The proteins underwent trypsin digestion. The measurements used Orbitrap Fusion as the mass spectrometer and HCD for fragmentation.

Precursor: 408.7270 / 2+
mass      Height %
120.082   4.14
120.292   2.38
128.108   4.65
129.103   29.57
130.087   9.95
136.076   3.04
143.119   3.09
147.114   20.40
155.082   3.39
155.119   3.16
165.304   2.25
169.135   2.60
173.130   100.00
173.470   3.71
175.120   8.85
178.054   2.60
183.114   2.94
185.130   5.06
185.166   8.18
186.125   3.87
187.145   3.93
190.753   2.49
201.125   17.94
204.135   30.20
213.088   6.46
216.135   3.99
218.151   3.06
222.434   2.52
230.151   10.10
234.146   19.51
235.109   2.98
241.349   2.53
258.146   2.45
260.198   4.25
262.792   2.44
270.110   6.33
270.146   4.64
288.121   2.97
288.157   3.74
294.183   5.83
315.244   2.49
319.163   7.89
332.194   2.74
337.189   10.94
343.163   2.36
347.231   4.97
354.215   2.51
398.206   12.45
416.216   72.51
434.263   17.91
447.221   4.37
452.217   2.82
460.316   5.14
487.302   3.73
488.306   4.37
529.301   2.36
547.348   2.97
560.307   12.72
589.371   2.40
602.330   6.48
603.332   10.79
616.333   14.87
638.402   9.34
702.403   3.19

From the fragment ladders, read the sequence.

The neutral mass calculated from the precursor m/z 408.7270 and charge 2+ is 815.439 Da.

y series from the C-terminal end, starting value H2O + H+ (19.018):
y1 147.114: +128.096 = K
y2 204.135: +57.021 = G
y3 319.163: +115.028 = D
y4 416.216: +97.053 = P
y5 529.301: +113.085 = L/I
y6 616.333: +87.032 = S
Difference between MH+ and the last y ion: 200.11 = a gap consistent with L/I + S, or T + V

From the N-terminus, the b series, with one proton (1.007) as its origin:
b2 201.125: +200.118 = a gap consistent with L/I + S, or T + V
b3 288.157: +87.032 = S

From these steps alone: (200.118 Da)SLPDGK. Read L as L or I.

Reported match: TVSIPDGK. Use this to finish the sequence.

The gap of 200.118 is TV, calculated 200.116.
Calculated mass 815.439 Da; observed 815.439 Da.

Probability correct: 0.99
Peak labels: y1-H2O at 129.103, y1-NH3 at 130.087, y1 at 147.114, a2 at 173.130, b2-H2O at 183.114, y2-H2O at 186.125, b2 at 201.125, y2 at 204.135, int. PD at 213.088, int. PDG at 270.110, b3-H2O at 270.146, b3 at 288.157, y3 at 319.163, y4-H2O at 398.206, y4 at 416.216, y5 at 529.301, y6 at 616.333